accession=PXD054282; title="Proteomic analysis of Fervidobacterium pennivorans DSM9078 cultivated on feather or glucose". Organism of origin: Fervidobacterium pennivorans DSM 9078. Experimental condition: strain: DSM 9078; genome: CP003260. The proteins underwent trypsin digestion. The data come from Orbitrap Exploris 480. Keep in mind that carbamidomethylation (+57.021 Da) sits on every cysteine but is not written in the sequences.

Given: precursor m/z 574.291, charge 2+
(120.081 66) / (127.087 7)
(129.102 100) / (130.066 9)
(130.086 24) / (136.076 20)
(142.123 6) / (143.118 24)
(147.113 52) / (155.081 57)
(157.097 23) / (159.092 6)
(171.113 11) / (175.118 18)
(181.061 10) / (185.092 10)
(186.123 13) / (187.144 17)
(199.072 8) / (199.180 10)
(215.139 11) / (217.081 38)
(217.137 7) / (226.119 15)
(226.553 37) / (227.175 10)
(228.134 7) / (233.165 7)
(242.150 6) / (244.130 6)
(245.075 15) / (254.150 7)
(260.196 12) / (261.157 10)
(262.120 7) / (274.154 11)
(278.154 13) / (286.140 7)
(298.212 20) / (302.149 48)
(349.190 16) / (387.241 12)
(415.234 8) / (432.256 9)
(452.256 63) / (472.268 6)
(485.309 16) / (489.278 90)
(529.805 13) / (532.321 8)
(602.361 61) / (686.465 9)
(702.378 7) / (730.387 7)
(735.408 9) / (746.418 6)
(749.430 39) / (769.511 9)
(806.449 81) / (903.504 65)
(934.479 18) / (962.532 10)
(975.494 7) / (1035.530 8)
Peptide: DEPGFIGSVAR
P(correct): 0.99
Taxon: Fervidobacterium pennivorans | Termini: one end was not made by the enzyme
Fragment ions:
120.081  imm(F)
127.087  int. PG-28
143.118  int. IG-28
155.081  int. PG
171.113  int. IG
175.118  y1
217.081  a2
226.119  int. GSV-18
244.130  int. GSV
245.075  b2
302.149  int. PGF
415.234  y4-17
432.256  y4
452.256  y9^2
489.278  y5
602.361  y6
749.430  y7
806.449  y8
903.504  y9